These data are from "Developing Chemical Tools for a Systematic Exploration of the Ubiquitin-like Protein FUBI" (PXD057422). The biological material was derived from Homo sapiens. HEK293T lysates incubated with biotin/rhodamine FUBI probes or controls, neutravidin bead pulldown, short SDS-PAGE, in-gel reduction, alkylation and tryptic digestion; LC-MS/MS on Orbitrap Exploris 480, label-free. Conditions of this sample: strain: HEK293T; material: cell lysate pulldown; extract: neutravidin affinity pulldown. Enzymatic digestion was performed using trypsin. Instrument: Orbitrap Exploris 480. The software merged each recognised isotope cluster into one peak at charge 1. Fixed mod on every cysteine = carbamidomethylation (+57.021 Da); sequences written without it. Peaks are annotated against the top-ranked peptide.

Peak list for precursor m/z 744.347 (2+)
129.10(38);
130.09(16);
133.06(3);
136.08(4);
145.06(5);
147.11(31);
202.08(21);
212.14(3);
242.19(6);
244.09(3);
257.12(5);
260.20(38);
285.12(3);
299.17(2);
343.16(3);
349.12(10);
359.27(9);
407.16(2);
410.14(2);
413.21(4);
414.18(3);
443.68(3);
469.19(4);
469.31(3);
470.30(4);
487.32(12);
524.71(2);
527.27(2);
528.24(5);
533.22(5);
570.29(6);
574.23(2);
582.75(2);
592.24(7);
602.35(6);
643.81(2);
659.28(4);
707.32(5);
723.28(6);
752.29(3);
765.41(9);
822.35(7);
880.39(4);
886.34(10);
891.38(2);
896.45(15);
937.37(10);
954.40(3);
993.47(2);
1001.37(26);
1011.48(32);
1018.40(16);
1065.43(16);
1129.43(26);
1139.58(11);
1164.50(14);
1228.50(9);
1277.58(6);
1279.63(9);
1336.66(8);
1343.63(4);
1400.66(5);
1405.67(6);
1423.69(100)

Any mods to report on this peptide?
Modified: yes (oxidation on M4).

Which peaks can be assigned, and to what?
129.10 = y1-H2O | 130.09 = y1-NH3 | 136.08 = imm Y | 145.06 = b2 | 147.11 = y1 | 202.08 = b3 | 242.19 = y2-H2O | 244.09 = int(DQ) | 260.20 = y2 | 285.12 = b4-CH4SO | 343.16 = int(DQV) | 349.12 = b4 | 359.27 = y3 | 407.16 = int(YDQ) | 410.14 = int(DMY) | 413.21 = b5-CH4SO | 443.68 = b8²⁺ | 469.31 = y4-H2O | 470.30 = y4-NH3 | 487.32 = y4 | 528.24 = b6-CH4SO | 570.29 = y9²⁺ | 574.23 = b6-H2O | 592.24 = b6 | 602.35 = y5 | 643.81 = y10²⁺ | 659.28 = b7-CH4SO | 723.28 = b7 | 765.41 = y6 | 822.35 = b8-CH4SO | 886.34 = b8 | 896.45 = y7 | 937.37 = b9-CH4SO | 993.47 = y8-H2O | 1001.37 = b9 | 1011.48 = y8 | 1065.43 = b10-CH4SO | 1129.43 = b10 | 1139.58 = y9 | 1164.50 = b11-CH4SO | 1228.50 = b11 | 1277.58 = b12-CH4SO | 1279.63 = y11-CH4SO | 1336.66 = y12-CH4SO | 1343.63 = y11 | 1400.66 = y12

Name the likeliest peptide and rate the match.
1. SGGM[+15.9949]KDMYDQVLK (prob. 99%)